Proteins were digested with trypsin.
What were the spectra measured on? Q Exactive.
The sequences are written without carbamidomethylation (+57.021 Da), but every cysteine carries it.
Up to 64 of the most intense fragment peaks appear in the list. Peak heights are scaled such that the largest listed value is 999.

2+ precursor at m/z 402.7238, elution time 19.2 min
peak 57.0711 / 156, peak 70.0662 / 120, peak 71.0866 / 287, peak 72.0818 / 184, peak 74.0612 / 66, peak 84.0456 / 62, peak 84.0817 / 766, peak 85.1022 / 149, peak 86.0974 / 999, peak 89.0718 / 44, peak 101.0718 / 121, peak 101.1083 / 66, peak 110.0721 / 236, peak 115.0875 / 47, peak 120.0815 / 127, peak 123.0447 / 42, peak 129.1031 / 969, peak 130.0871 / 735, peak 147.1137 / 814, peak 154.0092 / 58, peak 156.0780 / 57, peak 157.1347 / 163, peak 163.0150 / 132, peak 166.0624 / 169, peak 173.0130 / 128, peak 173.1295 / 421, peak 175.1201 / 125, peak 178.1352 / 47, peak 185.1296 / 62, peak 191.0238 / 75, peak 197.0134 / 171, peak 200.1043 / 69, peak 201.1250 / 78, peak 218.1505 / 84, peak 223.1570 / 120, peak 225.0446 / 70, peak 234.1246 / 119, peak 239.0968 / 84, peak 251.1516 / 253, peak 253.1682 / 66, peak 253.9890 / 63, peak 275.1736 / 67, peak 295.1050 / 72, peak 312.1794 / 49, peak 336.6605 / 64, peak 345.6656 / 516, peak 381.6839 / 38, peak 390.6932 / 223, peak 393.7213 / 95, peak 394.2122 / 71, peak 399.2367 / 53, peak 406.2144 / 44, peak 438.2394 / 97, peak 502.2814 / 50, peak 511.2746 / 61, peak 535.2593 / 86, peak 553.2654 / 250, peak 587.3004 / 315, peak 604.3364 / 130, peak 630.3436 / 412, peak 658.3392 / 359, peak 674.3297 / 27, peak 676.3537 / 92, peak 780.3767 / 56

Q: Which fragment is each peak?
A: 147.1137 is y1, 218.1505 is y2, 275.1736 is y3, 406.2144 is y4, 535.2593 is y5, 399.2367 is b3, 587.3004 is b5, 658.3392 is b6, 129.1031 is y1-H2O, 130.0871 is y1-NH3, 201.1250 is y2-NH3, 674.3297 is y6-NH3, 253.1682 is b2-NH3, 630.3436 is a6, 393.7213 is precursor-H2O 2+, 394.2122 is precursor-NH3 2+, 84.0456 is immonium E-H2O, 84.0817 is immonium K-NH3, 86.0974 is immonium L/I, 101.1083 is immonium K

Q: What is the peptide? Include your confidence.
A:
* IREMGAK (near certain)

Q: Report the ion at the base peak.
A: m/z 86.0974 = immonium L/I; the immonium ion of leucine or isoleucine.

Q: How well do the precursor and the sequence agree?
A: The m/z should be 402.7235 in theory, so the error is +0.9 ppm.

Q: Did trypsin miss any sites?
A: Missed cleavages: 1; C-terminal to R2.